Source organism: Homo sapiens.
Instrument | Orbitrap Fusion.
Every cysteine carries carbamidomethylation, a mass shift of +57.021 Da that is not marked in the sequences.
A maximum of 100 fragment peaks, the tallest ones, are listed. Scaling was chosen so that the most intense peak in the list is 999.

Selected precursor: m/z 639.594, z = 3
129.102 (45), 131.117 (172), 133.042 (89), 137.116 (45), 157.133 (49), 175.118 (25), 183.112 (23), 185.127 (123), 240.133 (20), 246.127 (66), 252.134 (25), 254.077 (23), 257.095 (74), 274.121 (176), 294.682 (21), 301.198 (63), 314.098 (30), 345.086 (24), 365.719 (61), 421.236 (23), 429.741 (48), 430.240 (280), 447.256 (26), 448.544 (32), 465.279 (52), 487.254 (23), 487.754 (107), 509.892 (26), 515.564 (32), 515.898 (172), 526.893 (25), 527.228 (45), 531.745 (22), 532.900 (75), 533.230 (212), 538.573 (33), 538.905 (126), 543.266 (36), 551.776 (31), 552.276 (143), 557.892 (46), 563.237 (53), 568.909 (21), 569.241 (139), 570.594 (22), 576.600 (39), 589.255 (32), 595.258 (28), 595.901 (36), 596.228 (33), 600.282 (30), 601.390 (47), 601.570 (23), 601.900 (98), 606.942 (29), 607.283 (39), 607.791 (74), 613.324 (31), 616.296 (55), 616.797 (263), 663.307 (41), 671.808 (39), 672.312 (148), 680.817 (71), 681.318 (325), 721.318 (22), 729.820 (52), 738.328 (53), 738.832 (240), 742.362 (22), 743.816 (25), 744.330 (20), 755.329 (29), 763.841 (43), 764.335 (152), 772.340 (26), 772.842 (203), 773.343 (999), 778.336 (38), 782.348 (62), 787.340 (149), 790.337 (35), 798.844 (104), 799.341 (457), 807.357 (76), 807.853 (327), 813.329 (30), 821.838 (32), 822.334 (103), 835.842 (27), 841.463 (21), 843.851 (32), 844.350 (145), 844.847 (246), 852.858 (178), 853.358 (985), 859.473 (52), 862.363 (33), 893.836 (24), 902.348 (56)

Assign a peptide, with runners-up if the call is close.
ICS(+79.97)DEEEDEEK(+8.01)GGR(+10.01)R(+10.01) (confidence 99%)

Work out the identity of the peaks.
133.042	Imm-C(cam)
185.127	y1
246.127	a2
274.121	b2
301.198	y5^2+
365.719	y6^2+
421.236	y7-18^2+
430.240	y7^2+
465.279	y4
487.754	y8^2+
543.266	y9-18^2+
552.276	y9^2+
601.390	y5
601.900	y14^3+
606.942	precursor-98^3+
607.283	precursor-98^3+ iso1
607.791	y10-18^2+
616.797	y10^2+
672.312	y11-18^2+
681.318	y11^2+
729.820	y12-18^2+
738.832	y12^2+
773.343	y13-98^2+
813.329	y13-18^2+
822.334	y13^2+
841.463	y7-18
853.358	y14-98^2+
859.473	y7
893.836	y14-17^2+
902.348	y14^2+